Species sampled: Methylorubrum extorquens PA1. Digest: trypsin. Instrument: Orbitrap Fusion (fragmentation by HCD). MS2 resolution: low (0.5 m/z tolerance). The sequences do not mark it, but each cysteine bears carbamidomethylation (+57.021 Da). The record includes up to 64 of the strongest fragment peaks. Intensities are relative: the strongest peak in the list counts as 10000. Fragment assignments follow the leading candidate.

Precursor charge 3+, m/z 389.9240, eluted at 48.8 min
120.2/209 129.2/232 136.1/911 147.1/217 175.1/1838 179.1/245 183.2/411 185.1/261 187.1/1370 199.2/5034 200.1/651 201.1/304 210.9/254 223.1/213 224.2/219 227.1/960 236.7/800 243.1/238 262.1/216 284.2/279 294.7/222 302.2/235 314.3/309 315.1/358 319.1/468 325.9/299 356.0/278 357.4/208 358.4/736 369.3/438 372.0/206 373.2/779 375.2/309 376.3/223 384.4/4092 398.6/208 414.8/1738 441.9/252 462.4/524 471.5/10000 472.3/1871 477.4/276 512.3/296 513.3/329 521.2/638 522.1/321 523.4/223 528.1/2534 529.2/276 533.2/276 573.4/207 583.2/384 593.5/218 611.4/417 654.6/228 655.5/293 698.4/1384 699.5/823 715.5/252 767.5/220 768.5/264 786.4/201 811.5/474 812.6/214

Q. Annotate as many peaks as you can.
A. 471.5 is y8++, 199.2 is a2, 528.1 is y9++, 175.1 is y1, 414.8 is y7++, 698.4 is y6-NH3, 187.1 is y3++, 227.1 is b2, 699.5 is y6-NH3 iso1, 373.2 is y3, 715.5 is y6

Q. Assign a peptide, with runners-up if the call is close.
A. LILLSVRPTR
Reliability: very high, 99%
Also possible: n/a